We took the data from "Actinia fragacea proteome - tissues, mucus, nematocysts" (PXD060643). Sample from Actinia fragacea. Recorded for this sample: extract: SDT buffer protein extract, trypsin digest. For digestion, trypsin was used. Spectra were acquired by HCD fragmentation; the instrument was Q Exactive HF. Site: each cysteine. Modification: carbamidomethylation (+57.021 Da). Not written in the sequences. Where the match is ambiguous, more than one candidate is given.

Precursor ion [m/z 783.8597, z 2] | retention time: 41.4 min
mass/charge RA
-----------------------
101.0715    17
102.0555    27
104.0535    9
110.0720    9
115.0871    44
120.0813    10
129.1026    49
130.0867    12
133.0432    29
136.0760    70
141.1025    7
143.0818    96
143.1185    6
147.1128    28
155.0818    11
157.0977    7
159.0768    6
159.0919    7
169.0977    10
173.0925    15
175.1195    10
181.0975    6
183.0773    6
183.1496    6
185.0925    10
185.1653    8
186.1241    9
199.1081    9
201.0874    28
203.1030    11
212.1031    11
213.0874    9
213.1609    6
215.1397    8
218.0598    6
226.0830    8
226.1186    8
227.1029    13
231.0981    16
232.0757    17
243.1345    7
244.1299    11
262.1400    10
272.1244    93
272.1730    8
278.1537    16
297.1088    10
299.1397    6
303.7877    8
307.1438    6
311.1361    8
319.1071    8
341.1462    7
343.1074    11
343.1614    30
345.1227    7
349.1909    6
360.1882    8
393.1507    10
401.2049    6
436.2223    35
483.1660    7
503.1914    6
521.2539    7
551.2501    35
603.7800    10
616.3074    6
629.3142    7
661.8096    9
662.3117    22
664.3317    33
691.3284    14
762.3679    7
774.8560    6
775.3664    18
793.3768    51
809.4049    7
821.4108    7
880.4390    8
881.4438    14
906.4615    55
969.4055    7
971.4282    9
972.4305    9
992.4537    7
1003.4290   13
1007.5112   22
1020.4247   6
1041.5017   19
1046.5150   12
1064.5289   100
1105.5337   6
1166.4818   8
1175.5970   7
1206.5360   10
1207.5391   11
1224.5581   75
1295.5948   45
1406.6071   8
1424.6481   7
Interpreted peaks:
- 102.0555: immonium E
- 104.0535: immonium M
- 115.0871: a2
- 129.1026: y1-H2O
- 130.0867: y1-NH3
- 133.0432: immonium C(cam)
- 143.0818: b2
- 147.1128: y1
- 159.0768: internal-GT
- 173.0925: internal-AE-CO
- 183.0773: internal-AE-H2O
- 201.0874: internal-AE
- 215.1397: internal-TL
- 218.0598: internal-CG
- 232.0757: internal-AC
- 243.1345: internal-LE
- 244.1299: a3
- 272.1244: b3
- 278.1537: y2
- 319.1071: internal-CGT
- 343.1614: b4
- 349.1909: y3
- 401.2049: internal-GTLE
- 436.2223: y4
- 503.1914: b5
- 551.2501: y5
- 603.7800: y11-H2O^2+
- 664.3317: y6
- 774.8560: parent-H2O^2+
- 775.3664: y7-H2O
- 793.3768: y7
- 906.4615: y8
- 1007.5112: y9
- 1046.5150: y10-H2O
- 1064.5289: y10
- 1207.5391: y11-NH3
- 1224.5581: y11
- 1295.5948: y12
- 1424.6481: y13
Candidates, best first:
  AAEACGTLELDSAMK 0.99
PTMs: only the fixed ones
Calculated mass: 1565.7065 Da
Precursor error: -1.1 ppm
Explained intensity: 64%
Bond coverage: 13 of 14
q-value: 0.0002
Protein: Talin-2-like (LOC116304195, A0A6P8IU60)
Precursor neutral mass: 1565.705 Da